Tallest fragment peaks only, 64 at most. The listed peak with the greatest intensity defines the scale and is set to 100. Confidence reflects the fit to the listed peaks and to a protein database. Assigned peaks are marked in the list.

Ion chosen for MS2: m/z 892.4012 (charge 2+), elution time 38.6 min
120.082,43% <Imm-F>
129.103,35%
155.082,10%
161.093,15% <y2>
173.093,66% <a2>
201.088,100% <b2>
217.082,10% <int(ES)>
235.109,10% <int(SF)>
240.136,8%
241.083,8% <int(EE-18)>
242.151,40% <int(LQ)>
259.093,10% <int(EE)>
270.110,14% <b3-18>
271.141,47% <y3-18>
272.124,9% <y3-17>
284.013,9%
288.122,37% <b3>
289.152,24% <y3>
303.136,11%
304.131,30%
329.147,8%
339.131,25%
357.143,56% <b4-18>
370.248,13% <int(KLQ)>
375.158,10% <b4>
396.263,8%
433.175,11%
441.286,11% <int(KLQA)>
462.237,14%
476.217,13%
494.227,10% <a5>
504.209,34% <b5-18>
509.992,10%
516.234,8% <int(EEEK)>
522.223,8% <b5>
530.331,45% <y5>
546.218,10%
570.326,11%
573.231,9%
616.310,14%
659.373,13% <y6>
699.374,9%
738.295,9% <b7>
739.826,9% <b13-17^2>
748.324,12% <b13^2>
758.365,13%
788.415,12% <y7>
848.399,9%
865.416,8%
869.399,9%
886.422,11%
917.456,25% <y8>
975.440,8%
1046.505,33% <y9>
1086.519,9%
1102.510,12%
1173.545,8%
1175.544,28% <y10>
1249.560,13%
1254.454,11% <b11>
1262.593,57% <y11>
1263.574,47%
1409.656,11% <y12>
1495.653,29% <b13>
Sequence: AESSFSEEEEEKLQAA, high, 99%
Mods: none | Precursor error: +4.6 ppm | Stretches of unproven order: A1-E2, K12-L13

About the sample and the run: Organism: Homo sapiens. Fragmentation by HCD.